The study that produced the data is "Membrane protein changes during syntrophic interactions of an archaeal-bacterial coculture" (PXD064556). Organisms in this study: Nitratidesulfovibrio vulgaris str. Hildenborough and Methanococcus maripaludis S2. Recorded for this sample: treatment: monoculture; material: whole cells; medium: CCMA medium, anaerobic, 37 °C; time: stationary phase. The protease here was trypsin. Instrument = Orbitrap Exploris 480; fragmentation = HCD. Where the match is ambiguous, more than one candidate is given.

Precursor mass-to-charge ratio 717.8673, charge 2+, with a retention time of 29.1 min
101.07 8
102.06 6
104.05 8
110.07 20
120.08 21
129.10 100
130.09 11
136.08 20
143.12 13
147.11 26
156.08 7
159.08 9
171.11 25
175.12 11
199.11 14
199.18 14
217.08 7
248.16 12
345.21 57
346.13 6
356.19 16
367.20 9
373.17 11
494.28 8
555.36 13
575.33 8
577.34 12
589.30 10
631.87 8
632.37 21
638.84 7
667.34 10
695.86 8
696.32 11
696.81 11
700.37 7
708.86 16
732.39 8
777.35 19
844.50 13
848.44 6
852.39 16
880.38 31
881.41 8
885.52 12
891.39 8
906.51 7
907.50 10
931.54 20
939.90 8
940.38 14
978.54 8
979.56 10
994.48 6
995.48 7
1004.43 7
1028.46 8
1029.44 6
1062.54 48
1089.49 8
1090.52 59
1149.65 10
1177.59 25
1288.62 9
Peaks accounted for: -
Top candidate: unassigned
Observed mass: 1433.720 Da